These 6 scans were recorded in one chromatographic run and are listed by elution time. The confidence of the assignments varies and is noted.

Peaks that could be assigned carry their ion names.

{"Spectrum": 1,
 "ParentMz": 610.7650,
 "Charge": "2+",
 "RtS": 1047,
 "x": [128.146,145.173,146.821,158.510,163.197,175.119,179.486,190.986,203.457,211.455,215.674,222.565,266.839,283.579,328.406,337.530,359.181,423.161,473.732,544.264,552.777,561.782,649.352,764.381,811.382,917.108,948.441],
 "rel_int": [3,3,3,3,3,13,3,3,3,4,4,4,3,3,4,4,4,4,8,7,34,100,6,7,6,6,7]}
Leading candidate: no reliable match
Precursor neutral mass: 1219.515 Da

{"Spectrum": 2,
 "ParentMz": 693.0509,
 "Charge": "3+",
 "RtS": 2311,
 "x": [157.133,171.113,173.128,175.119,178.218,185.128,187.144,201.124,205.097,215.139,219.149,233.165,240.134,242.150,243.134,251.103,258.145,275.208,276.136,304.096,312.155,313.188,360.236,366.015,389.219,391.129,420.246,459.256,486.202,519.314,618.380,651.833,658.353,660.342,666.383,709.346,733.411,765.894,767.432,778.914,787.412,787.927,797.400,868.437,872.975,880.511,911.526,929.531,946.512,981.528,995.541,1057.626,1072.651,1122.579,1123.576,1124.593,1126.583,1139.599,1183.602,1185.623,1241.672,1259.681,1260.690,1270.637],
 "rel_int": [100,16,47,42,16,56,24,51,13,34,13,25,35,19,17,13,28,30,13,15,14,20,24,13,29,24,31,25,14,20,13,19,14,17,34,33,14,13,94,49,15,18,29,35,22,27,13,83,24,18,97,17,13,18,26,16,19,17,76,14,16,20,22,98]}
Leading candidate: unknown
Precursor neutral mass: 2076.131 Da
Several fragments fit a peptide of similar m/z: ISGMDITFVTTAK, charge 2, m/z 692.36; its peaks: b2 201.124, b3 258.145, y4 420.246, y5 519.314, y6 666.383, y7 767.432, y8 880.511, y9 995.541, y10 1126.583, y11 1183.602, y12 1270.637

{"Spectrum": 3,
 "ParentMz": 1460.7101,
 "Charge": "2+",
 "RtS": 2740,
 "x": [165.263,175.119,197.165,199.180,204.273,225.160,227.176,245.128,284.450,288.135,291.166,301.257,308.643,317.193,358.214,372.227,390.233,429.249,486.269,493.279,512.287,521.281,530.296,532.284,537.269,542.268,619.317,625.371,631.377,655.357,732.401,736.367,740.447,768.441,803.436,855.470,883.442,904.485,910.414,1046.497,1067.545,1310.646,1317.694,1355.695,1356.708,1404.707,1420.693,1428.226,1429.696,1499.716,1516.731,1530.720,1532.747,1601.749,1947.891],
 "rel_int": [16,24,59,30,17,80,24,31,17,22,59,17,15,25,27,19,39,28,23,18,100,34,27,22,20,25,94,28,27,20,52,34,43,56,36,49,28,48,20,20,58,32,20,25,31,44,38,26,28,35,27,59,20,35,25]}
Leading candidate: unknown
Precursor neutral mass: 2919.406 Da

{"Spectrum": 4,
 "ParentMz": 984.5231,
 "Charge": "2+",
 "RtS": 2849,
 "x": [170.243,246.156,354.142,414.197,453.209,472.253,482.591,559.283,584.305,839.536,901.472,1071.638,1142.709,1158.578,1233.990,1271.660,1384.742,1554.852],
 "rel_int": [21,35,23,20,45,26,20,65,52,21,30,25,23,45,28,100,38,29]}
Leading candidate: unassigned
Precursor neutral mass: 1967.032 Da

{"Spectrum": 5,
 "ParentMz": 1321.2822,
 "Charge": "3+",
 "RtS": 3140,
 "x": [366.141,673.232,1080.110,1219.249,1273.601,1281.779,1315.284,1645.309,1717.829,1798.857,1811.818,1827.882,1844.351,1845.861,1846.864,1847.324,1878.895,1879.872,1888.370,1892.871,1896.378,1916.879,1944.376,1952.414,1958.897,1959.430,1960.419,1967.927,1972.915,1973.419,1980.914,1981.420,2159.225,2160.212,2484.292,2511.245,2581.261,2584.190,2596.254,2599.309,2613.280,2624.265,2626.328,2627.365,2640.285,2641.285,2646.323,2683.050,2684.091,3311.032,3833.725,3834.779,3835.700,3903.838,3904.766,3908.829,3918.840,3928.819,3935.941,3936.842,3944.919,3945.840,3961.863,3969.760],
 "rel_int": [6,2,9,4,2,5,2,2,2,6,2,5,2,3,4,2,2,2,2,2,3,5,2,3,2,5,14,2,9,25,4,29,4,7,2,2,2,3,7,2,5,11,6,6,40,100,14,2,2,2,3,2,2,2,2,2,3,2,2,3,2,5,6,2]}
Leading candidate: unknown
Precursor neutral mass: 3960.825 Da

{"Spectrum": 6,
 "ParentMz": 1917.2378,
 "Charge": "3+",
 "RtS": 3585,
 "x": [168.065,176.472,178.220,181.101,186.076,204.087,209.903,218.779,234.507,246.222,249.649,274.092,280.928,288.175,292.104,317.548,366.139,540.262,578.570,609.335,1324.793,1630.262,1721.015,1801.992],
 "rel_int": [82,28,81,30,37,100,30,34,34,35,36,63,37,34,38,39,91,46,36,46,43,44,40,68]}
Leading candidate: no confident match
Precursor neutral mass: 5748.692 Da

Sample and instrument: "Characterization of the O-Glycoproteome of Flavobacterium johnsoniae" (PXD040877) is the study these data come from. The sample was taken from Flavobacterium johnsoniae UW101. Recorded for this sample: strain: UW101; extract: SDS-PAGE gel bands, trypsin digest. The protease here was trypsin. Measurements were performed with Orbitrap Fusion Lumos as the instrument.